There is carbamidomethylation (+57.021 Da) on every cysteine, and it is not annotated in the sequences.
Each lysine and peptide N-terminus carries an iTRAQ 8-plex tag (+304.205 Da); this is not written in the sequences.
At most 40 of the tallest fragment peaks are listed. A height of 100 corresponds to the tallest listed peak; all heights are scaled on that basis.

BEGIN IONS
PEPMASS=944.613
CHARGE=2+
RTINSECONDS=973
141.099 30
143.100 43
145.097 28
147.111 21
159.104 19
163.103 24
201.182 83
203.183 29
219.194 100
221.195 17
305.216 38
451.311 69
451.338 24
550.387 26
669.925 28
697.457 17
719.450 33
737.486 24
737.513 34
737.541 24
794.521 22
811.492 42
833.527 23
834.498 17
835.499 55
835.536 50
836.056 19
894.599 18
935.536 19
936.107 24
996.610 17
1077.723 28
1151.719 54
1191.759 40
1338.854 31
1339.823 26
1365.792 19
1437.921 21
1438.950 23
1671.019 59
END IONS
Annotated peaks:
451.311,y1
550.387,y2
697.457,y3
811.492,y4
1151.719,y8
737.513,b1
794.521,b2
1077.723,b5
1191.759,b6
1338.854,b7
669.925,b7^2+
1437.921,b8
719.450,b8^2+
936.107,precursor-NH3^2+
Possible peptides:
- KGVAINFVK, secure, 99%
Modifications: only the fixed ones; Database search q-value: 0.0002; Observed mass: 1887.211 Da; Order taken from the database: V3-I5

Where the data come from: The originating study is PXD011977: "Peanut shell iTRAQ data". Species: Arachis hypogaea. The sample: run type: fraction series; material: shell; extract: high-pH reversed-phase peptide fraction; itraq channels: mixed treatment conditions. Proteins were digested with trypsin. Mass spectrometer used: TripleTOF 5600.